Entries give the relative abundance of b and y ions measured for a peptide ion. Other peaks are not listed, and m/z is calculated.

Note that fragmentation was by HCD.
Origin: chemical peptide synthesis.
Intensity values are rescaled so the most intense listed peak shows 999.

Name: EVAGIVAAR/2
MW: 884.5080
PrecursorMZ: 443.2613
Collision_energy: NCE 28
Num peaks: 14
175.119 50 y1+
208.634 10 y4++
229.118 170 b2+
246.156 60 y2+
265.176 40 y5++
300.155 20 b3+
317.193 290 y3+
329.206 20 y7++
357.177 30 b4+
416.262 879 y4+
529.346 140 y5+
586.367 509 y6+
657.404 999 y7+
756.473 10 y8+

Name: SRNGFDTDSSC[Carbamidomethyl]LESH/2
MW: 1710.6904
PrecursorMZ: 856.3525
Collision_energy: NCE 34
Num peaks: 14
156.077 999 y1+
243.109 559 y2+
244.140 60 b2+
358.183 30 b3+
372.151 110 y3+
447.191 30 b8++
485.235 60 y4+
490.707 30 b9++
677.300 330 b6+
893.375 260 b8+
980.407 60 b9+
1227.469 130 b11+
1340.554 70 b12+
1469.596 190 b13+

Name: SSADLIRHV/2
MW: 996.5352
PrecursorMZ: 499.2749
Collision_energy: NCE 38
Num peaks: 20
118.086 60 y1+
175.071 719 b2+
246.108 70 b3+
255.145 559 y2+
262.669 20 y4++
319.211 160 y5++
361.135 280 b4+
376.724 140 y6++
411.246 539 y3+
412.243 210 y7++
440.735 20 b8++
455.759 100 y8++
474.219 50 b5+
524.330 879 y4+
637.414 959 y5+
743.405 150 b7+
752.441 999 y6+
823.478 679 y7+
880.464 30 b8+
910.510 100 y8+

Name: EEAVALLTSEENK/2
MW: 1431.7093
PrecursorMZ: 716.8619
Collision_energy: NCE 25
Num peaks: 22
147.113 30 y1+
259.092 190 b2+
261.156 70 y2+
330.130 380 b3+
390.198 60 y3+
429.198 140 b4+
500.235 130 b5+
502.767 10 y9++
519.241 110 y4+
587.819 10 y11++
606.273 250 y5+
613.319 140 b6+
652.341 40 y12++
707.321 539 y6+
726.403 70 b7+
820.405 649 y7+
827.451 30 b8+
914.483 10 b9+
933.489 609 y8+
1004.526 999 y9+
1103.594 210 y10+
1174.631 220 y11+

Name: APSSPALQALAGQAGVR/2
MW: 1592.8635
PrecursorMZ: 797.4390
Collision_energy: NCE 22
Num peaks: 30
169.097 60 b2+
175.119 180 y1+
256.129 100 b3+
331.209 190 y3+
343.161 430 b4+
402.246 260 y4+
511.251 150 b6+
530.305 120 y5+
587.326 719 y6+
624.335 410 b7+
626.362 999 y13++
658.363 589 y7+
669.878 280 y14++
713.394 170 y15++
752.394 330 b8+
761.920 410 y16++
771.447 450 y8+
823.431 290 b9+
842.484 669 y9+
936.515 360 b10+
970.543 679 y10+
1007.552 380 b11+
1064.573 50 b12+
1083.627 220 y11+
1154.664 40 y12+
1192.632 110 b13+
1251.717 769 y13+
1263.669 110 b14+
1419.759 50 b16+
1425.781 160 y15+